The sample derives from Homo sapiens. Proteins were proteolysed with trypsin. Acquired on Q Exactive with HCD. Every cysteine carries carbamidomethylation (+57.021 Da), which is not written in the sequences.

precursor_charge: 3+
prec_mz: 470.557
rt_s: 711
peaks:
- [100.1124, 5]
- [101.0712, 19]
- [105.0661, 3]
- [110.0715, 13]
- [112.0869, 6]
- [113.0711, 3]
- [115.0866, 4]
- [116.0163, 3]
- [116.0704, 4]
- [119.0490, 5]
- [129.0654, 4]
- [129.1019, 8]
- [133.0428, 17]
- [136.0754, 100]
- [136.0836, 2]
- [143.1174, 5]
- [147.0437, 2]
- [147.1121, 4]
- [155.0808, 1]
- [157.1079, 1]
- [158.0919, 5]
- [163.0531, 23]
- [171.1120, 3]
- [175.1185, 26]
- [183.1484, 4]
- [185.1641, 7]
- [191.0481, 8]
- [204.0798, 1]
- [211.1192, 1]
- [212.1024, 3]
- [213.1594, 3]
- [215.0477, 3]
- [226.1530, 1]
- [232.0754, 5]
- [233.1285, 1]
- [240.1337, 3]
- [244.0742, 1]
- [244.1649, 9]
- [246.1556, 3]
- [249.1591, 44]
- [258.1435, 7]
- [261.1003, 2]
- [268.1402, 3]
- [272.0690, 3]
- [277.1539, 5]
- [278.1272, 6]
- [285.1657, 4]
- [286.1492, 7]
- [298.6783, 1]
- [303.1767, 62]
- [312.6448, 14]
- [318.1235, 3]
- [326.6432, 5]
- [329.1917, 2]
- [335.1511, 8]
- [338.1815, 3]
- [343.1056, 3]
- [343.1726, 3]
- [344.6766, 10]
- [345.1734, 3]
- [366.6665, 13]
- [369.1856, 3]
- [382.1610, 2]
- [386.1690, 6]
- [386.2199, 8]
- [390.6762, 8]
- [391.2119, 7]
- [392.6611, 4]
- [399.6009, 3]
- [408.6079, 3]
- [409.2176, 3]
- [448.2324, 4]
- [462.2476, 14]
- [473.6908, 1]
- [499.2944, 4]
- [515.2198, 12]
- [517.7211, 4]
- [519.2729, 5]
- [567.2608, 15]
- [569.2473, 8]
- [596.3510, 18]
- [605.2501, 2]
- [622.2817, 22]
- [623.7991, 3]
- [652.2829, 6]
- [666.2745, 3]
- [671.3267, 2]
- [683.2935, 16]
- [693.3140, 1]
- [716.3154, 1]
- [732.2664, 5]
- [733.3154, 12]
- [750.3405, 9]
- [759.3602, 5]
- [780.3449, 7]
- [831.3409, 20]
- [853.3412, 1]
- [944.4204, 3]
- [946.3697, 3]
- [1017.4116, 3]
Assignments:
- y1, 175.1185
- y2, 303.1767
- y5 2+, 344.6766
- y8 2+, 517.7211
- y9 2+, 567.2608
- y10 2+, 623.7991
- b2, 277.1539
- y1-H2O, 157.1079
- y1-NH3, 158.0919
- y2-H2O, 285.1657
- y2-NH3, 286.1492
- y5-NH3, 671.3267
- y7-NH3, 946.3697
- y7-NH3 2+, 473.6908
- y8-NH3, 1017.4116
- a2, 249.1591
- Q immonium, 101.0712
- R-NH3 immonium, 112.0869
- C(cam) immonium, 133.0428
- Y immonium, 136.0754
Call: YIVACDNRDQR
Assignment confidence: confident, 99%
Next best: none found
Molecular formula: C57H92N20O20S | Backbone bonds with an ion: 6 of 10 | From protein: Non-secretory ribonuclease (RNASE2, P10153) | Organism: Homo sapiens | Measured neutral mass: 1408.649 Da | Cleavage: one end was not made by the enzyme | Order taken from the database: A4-D6, N7-D9